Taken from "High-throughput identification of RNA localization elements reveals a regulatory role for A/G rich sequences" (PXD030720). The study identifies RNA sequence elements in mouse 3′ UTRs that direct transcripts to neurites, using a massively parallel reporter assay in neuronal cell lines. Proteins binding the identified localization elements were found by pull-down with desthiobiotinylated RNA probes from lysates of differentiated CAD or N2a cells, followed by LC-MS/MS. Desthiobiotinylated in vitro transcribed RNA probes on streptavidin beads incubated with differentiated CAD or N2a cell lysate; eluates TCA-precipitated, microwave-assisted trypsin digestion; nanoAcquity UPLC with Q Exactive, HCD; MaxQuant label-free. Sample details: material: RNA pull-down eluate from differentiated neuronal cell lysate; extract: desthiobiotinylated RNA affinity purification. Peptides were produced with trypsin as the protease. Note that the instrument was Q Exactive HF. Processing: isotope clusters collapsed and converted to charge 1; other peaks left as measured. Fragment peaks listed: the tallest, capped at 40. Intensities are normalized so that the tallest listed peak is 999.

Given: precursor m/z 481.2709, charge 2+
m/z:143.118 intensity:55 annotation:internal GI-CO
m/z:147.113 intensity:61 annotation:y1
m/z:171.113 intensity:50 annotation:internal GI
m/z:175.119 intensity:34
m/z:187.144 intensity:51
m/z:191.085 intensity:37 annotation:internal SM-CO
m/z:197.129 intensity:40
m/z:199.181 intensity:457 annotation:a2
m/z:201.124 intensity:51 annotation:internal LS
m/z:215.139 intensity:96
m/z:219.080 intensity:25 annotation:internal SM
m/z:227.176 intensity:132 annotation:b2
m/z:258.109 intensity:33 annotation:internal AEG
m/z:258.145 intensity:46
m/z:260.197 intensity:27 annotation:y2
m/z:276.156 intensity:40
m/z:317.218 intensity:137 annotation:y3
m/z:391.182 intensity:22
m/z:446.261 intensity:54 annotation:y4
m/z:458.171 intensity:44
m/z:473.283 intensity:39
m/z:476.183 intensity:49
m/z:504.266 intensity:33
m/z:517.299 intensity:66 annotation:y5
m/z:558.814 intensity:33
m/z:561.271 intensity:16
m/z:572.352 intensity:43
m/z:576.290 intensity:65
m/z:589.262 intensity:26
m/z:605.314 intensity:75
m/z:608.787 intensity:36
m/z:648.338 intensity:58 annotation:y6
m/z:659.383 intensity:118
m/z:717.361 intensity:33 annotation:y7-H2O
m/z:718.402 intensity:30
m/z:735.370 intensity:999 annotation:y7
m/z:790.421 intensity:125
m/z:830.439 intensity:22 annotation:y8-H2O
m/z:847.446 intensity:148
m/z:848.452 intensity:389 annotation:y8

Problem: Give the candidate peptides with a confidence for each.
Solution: ILSMAEGIK [confident]

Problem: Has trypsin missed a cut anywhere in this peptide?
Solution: Missed sites: 0.